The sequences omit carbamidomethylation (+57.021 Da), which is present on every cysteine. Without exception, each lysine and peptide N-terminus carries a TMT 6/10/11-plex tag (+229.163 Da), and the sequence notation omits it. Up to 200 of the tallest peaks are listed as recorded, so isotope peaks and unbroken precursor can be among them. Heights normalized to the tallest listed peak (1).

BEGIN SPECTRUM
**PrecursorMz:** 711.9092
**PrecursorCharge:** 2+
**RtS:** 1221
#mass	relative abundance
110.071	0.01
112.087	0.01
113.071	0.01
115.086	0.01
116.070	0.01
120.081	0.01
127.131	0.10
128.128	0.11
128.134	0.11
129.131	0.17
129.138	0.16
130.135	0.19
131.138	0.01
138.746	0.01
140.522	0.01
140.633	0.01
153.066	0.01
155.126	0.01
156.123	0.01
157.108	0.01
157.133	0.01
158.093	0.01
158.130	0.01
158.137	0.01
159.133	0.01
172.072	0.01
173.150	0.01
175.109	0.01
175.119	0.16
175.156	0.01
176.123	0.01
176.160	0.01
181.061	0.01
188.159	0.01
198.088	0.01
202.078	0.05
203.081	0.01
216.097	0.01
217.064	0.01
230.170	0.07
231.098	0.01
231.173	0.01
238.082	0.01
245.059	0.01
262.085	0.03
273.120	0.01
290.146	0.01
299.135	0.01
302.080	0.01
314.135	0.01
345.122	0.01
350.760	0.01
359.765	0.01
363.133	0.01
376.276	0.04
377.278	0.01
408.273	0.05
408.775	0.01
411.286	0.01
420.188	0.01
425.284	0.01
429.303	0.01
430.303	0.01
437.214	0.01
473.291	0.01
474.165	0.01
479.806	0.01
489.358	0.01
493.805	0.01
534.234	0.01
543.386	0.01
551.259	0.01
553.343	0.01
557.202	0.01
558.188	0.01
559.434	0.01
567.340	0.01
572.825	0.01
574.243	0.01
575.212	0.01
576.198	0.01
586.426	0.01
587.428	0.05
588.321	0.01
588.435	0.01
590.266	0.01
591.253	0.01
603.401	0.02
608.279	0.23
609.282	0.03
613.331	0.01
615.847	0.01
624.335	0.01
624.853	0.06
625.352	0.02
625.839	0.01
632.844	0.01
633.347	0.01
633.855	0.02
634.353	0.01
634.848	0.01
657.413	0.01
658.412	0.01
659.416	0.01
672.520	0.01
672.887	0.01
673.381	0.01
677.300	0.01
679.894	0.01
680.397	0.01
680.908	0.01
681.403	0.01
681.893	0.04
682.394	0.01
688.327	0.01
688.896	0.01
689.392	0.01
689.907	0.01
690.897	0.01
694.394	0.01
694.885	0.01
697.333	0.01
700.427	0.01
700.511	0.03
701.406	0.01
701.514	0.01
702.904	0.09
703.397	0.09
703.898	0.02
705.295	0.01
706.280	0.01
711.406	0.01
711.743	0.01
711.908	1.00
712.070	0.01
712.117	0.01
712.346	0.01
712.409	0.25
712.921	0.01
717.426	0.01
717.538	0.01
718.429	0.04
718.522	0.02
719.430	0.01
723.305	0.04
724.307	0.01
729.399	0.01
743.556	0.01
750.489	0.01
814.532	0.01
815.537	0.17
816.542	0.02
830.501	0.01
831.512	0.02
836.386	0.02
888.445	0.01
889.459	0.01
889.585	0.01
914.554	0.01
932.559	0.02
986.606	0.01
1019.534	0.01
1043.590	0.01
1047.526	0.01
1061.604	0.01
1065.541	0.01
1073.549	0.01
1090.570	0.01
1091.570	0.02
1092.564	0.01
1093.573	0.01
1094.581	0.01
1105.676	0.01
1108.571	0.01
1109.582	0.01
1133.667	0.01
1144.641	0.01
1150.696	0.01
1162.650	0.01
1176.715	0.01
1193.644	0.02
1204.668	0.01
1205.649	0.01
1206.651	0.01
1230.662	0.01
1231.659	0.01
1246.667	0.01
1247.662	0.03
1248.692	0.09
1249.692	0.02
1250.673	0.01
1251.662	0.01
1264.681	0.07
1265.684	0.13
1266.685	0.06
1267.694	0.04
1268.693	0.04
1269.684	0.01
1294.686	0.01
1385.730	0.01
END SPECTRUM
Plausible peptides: {"KLDGNFDR": 0.99}
Modifications: only the fixed ones
Elemental formula: C57[13C]8H105N15[15N]2O18
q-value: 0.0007
Assignments:
112.087 → imm. R-17
120.081 → imm. F
127.131 → tag reporter
128.128 → tag reporter
128.134 → tag reporter
129.131 → tag reporter
129.138 → tag reporter
130.135 → tag reporter
131.138 → tag reporter
157.108 → y1-18
158.093 → y1-17
172.072 → int GN
175.119 → y1
176.123 → y1 isotope
230.170 → intact tag
231.173 → intact tag isotope
273.120 → y2-17
290.146 → y2
420.188 → y3-17
437.214 → y3
493.805 → b5^2
534.234 → y4-17
551.259 → y4
559.434 → a1
567.340 → b6^2
587.428 → b1
588.435 → b1 isotope
590.266 → y5-18
591.253 → y5-17
608.279 → y5
609.282 → y5 isotope
615.847 → b7-18^2
624.853 → b7^2
625.352 → b7^2 isotope
672.520 → a2
700.511 → b2
701.514 → b2 isotope
702.904 → p-18^2
703.397 → p-17^2
703.898 → p-17^2 isotope
705.295 → y6-18
706.280 → y6-17
711.908 → p^2
723.305 → y6
724.307 → y6 isotope
815.537 → b3
816.542 → b3 isotope
836.386 → y7
986.606 → b5
1105.676 → a6
1133.667 → b6
1248.692 → b7
1249.692 → b7 isotope

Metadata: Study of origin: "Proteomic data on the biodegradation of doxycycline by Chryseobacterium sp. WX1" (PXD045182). This one is from Chryseobacterium sp. P567. Sample details: strain: WX1; material: cells; time: 24 h; medium: doxycycline degradation medium. The proteins were cleaved with trypsin. Setup: Orbitrap Exploris 480, HCD.